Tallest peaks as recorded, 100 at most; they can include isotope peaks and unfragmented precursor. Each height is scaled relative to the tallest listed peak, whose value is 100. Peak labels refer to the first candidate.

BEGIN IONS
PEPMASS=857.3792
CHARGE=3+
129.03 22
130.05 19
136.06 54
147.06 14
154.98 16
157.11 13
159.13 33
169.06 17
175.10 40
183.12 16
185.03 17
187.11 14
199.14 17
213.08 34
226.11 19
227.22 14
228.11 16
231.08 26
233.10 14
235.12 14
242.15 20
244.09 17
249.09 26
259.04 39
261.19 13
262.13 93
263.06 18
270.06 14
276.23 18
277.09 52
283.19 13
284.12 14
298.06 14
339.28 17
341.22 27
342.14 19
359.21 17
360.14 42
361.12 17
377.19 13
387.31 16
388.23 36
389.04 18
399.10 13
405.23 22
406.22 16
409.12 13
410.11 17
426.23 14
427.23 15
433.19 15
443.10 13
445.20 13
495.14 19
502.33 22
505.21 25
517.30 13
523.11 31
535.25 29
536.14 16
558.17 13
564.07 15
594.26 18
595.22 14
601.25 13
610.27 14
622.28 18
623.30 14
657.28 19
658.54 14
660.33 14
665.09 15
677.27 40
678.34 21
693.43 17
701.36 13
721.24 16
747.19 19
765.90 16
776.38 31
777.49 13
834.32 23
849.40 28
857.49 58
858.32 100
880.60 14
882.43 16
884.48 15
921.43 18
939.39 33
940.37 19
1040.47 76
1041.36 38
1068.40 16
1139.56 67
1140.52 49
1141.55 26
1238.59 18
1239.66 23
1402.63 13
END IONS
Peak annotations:
136.06 → imm Y
157.11 → y(1)-H2O
159.13 → imm W
175.10 → y(1)
244.09 → y(2)-H2O
249.09 → a(2)
259.04 → b(2)-H2O
262.13 → y(2)
277.09 → b(2)
339.28 → y(6)++
360.14 → y(3)-NH3
377.19 → y(3)
505.21 → y(4)
677.27 → y(6)
678.34 → y(6) isotope
701.36 → y(12)++
721.24 → b(5)-H2O
765.90 → b(12)++ or y(13)-H2O++
776.38 → y(7)
777.49 → y(7) isotope
921.43 → y(8)-H2O
939.39 → y(8)
940.37 → y(8) isotope
1040.47 → y(9)
1041.36 → y(9) isotope
1139.56 → y(10)
1140.52 → y(10) isotope
1238.59 → y(11)
Plausible peptides: {"EFEM[+15.9949]WAPDM[+15.9949]YVVTYVGDKDSR": "99%"}
Modified residues: oxidation on M4 and oxidation on M9
Chemical formula: C114H164N26O38S2
Error: +0.6 ppm
Intensity explained: 40%
Bonds covered: 12 of 20
Species: Mus musculus

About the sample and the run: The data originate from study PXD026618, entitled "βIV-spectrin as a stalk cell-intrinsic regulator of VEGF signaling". Sample: Mus musculus. The sample: material: endothelial cells. Analysis was carried out on Orbitrap Fusion Lumos. Fragment tolerance: 0.5 m/z.